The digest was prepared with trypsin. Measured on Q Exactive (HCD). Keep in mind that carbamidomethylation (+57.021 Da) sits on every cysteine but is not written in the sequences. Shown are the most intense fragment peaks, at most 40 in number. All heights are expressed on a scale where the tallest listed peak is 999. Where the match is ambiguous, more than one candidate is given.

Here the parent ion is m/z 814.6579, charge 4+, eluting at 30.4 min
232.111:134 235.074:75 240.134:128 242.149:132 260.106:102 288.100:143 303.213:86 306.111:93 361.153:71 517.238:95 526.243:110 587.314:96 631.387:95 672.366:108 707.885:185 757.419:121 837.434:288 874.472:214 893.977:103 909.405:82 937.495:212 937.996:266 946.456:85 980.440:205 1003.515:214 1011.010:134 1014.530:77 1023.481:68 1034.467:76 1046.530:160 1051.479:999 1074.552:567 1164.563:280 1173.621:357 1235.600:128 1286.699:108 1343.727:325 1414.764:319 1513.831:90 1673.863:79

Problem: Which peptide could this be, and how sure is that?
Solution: GTVVEGHNDAAIAM[+15.9949]SLCVAGLVAENETNIRK
Estimated confidence: very strong

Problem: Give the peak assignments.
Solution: [(232.111, "CV-CO internal"), (235.074, "M[+15.9949]S internal"), (240.134, "b3-H2O"), (242.149, "AGL internal"), (260.106, "CV internal"), (288.100, "AM[+15.9949]S-H2O internal"), (303.213, "y2"), (306.111, "AM[+15.9949]S internal"), (361.153, "SLC internal"), (517.238, "b11-H2O²⁺"), (526.243, "b11²⁺"), (587.314, "y10²⁺"), (631.387, "y5"), (672.366, "y12²⁺"), (707.885, "y13²⁺"), (757.419, "y14²⁺"), (837.434, "y15²⁺"), (874.472, "y7"), (893.977, "y16²⁺"), (909.405, "b9"), (937.495, "y17²⁺"), (937.996, "y17²⁺ isotope"), (980.440, "b10"), (1003.515, "y8"), (1011.010, "y18²⁺"), (1014.530, "y19-CH4SO²⁺"), (1023.481, "a11"), (1046.530, "y19²⁺"), (1051.479, "b11"), (1074.552, "y9"), (1164.563, "b12"), (1173.621, "y10"), (1235.600, "b13"), (1286.699, "y11"), (1343.727, "y12"), (1414.764, "y13"), (1513.831, "y14"), (1673.863, "y15")]

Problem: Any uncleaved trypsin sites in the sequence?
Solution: The enzyme failed to cut after R30, giving a count of 1.